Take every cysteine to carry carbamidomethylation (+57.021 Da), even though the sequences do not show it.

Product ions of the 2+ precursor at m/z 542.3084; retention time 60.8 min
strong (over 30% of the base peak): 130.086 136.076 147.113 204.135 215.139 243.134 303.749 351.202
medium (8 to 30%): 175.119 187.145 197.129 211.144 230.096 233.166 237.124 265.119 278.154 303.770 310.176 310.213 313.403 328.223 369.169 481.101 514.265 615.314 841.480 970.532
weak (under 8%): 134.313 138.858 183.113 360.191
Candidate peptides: {"IELLTYFGK": 0.99}
Elemental formula: C53H82N10O14 | Calculated monoisotopic mass: 1082.6012 Da | Matched intensity: 69% | Backbone bonds with an ion: 7 of 8 | Protein match: 2',3'-cyclic-nucleotide 3'-phosphodiesterase (CNP, A0A5F5PLR4) | Location: 267-275 | Species: Equus caballus | Residues whose order the peaks leave open: none
Assignments:
a2 215.14
b2 243.13
Y immonium 136.08
y3 351.20
y1 147.11
y2 204.14
y1-NH3 130.09
y7 841.48
y5 615.31
int TY-CO 237.12
y8 970.53
a3 328.22
int TY 265.12
y4 514.27

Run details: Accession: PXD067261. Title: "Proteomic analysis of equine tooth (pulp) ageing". This sample is of Equus caballus origin. Sample details: material: dental pulp of cheek tooth; extract: guanidine hydrochloride extract. Proteolytic enzyme: trypsin. MS used: Q Exactive HF.